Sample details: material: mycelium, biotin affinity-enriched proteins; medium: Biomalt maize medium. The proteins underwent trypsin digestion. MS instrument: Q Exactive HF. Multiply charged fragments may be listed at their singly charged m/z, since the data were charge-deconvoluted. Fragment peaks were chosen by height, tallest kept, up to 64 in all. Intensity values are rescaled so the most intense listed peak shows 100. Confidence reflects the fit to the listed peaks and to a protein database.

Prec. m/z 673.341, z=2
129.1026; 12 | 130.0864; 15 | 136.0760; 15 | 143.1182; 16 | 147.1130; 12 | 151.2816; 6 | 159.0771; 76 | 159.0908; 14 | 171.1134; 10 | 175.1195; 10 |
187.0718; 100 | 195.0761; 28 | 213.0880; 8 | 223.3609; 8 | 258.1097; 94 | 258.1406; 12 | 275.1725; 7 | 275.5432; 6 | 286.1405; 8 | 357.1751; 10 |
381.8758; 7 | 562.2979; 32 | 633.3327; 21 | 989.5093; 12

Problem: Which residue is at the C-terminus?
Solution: Residue: lysine (K).

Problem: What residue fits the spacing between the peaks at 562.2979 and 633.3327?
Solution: Subtraction gives 71.0348, which matches the residue mass of alanine (A) (71.0371).

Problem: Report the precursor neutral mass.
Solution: That works out to 1344.667 Da: (m/z − 1.00728) × 2.

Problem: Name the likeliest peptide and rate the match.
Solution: DAAVDQLATWQK
Confidence in the match: high

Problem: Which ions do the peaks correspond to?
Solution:
y1-H2O: 129.1026
y1-NH3: 130.0864
int(AV-CO): 143.1182
y1: 147.1130
a2: 159.0771
imm(W): 159.0908
int(AV): 171.1134
b2: 187.0718
b3: 258.1097
y2-NH3: 258.1406
y2: 275.1725
int(AVD): 286.1405
b4: 357.1751
y4: 562.2979
y5: 633.3327
y8: 989.5093